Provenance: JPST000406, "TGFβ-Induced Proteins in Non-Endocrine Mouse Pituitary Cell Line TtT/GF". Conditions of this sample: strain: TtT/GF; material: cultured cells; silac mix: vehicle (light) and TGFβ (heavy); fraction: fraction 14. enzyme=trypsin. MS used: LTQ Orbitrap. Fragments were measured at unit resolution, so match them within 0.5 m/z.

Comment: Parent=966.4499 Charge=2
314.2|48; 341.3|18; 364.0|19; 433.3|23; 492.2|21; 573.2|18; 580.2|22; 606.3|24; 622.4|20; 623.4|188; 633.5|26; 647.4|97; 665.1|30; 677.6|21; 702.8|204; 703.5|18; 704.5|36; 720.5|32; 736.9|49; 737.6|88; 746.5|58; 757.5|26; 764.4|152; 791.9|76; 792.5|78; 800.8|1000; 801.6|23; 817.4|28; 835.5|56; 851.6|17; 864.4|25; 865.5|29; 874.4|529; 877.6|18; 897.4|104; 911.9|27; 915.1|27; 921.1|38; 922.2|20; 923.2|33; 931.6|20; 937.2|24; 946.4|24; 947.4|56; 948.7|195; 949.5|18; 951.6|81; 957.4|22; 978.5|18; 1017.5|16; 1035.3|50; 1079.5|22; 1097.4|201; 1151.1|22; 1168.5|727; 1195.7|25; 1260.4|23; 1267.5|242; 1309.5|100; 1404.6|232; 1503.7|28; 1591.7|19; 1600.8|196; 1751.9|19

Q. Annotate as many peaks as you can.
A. [(341.3, "y2 +C(+57.02)R(+6.02)"), (623.4, "y5 +PNA"), (737.6, "y6 +N"), (897.4, "y7 +C(+57.02)"), (1097.4, "y9 +EA"), (1168.5, "y10 +A"), (1267.5, "y11 +V"), (1404.6, "y12 +H"), (702.8, "y12(2+)"), (1600.8, "y14 +PV"), (800.8, "y14(2+)"), (874.4, "y15(2+) +F"), (923.2, "y16(2+) +P"), (764.4, "b7"), (835.5, "b8 +A"), (1035.3, "b10 +EA"), (1195.7, "b11 +C(+57.02)"), (1309.5, "b12 +N"), (1591.7, "b15 +PNA"), (1751.9, "b16 +C(+57.02)"), (606.3, "y5-17"), (951.6, "y8-17"), (1079.5, "y9-18"), (791.9, "y14-18(2+)"), (865.5, "y15-18(2+)"), (314.2, "b3-18"), (647.4, "b6-18"), (746.5, "b7-18"), (817.4, "b8-18"), (946.4, "b9-18"), (1017.5, "b10-18"), (957.4, "precursor-18(2+)")]

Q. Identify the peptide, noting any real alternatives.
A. SPFPVHVAEAC(+57.02)NPNAC(+57.02)R(+6.02)
Assignment confidence: 0.99

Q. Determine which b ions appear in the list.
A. b7, b8, b10, b11, b12, b15 and b16.